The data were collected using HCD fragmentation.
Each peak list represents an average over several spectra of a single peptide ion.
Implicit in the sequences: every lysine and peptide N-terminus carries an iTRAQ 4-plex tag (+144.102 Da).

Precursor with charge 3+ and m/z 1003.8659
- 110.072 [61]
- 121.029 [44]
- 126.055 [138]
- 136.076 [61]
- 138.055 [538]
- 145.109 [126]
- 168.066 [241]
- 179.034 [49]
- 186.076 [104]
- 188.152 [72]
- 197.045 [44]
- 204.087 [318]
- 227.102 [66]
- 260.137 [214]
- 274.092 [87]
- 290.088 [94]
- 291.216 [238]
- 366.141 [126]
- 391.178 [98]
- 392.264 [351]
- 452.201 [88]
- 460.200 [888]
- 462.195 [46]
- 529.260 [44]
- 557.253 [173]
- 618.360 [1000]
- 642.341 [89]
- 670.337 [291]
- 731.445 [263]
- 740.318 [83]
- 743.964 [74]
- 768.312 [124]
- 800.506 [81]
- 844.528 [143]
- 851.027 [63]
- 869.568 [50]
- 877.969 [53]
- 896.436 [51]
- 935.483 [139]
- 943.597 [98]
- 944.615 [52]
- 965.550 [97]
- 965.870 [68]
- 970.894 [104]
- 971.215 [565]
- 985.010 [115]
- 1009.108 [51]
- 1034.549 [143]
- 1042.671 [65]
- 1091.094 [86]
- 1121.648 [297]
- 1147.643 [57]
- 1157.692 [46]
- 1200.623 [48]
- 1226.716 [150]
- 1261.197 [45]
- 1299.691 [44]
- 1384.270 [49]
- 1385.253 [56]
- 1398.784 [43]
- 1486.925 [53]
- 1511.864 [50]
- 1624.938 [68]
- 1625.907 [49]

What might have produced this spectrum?
DMS(ph)PLPESEVTLGKDVVILPETK (confidence 99%)

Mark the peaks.
291.216 y1, 392.264 y2, 618.360 y4, 731.445 y5, 844.528 y6, 943.597 y7, 1042.671 y8, 1157.692 y9, 1486.925 y11, 743.964 y11^2+, 800.506 y12^2+, 851.027 y13^2+, 1121.648 y18^2+, 1226.716 y20^2+, 260.137 b1, 391.178 b2, 768.312 b5, 460.200 b3-H3PO4, 557.253 b4-H3PO4, 670.337 b5-H3PO4, 896.436 b7-H3PO4, 877.969 b14-H3PO4^2+, 935.483 b15-H3PO4^2+, 985.010 b16-H3PO4^2+, 1034.549 b17-H3PO4^2+, 1091.094 b18-H3PO4^2+, 1147.643 b19-H3PO4^2+, 740.318 a5, 971.215 parent-H3PO4^3+, 227.102 int(PE), 145.109 cleaved tag, 944.615 y7 isotope

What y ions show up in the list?
y1, y2, y4, y5, y6, y7, y8, y9, y11, y12, y13, y18 and y20.